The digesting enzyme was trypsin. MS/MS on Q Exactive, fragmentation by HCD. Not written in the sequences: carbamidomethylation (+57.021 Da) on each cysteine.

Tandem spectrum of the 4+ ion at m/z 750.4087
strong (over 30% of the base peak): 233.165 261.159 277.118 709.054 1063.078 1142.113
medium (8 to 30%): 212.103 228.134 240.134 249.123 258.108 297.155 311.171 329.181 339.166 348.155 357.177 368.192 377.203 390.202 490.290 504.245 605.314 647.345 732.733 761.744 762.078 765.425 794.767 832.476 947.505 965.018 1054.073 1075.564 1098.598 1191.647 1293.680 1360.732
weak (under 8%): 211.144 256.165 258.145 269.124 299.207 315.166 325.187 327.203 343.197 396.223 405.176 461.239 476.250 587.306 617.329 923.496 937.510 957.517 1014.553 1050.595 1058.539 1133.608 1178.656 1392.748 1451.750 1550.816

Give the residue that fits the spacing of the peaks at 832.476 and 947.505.
For a gap of 115.029, the match is aspartate (D), with residue mass 115.027.

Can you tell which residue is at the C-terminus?
K, lysine.

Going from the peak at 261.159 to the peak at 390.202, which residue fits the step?
The separation is 129.043, consistent with glutamate (E) at residue mass 129.043.

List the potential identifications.
1) IFEAGVVSAPVTVRPDATIQDVKDLTEK, confident

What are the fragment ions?
228.134 = int AGV, 233.165 = a2, 249.123 = int FE-CO, 256.165 = int GVV, 258.108 = int EAG, 258.145 = y2-H2O, 261.159 = b2, 277.118 = int FE, 325.187 = int TIQ-H2O, 327.203 = int AGVV, 343.197 = int TIQ, 348.155 = int FEA, 357.177 = int IQD, 377.203 = y3, 390.202 = b3, 405.176 = int FEAG, 461.239 = b4, 490.290 = y4, 587.306 = y5-H2O, 605.314 = y5, 617.329 = b6, 709.054 = y19+++, 732.733 = y20+++, 761.744 = y21+++, 762.078 = y21+++ iso1, 794.767 = y22+++, 832.476 = y7, 947.505 = y8, 965.018 = y17++, 1014.553 = y18++, 1054.073 = y19-H2O++, 1058.539 = y9-NH3, 1063.078 = y19++, 1075.564 = y9, 1098.598 = y20++, 1133.608 = b22++, 1142.113 = y21++, 1191.647 = y22++, 1360.732 = y12

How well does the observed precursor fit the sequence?
m/z calculated: 750.4078. Resulting error: +1.1 ppm.

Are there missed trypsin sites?
Missed after K23; count 1.

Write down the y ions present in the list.
y3, y4, y5, y7, y8, y9, y12, y17, y18, y19, y20, y21 and y22.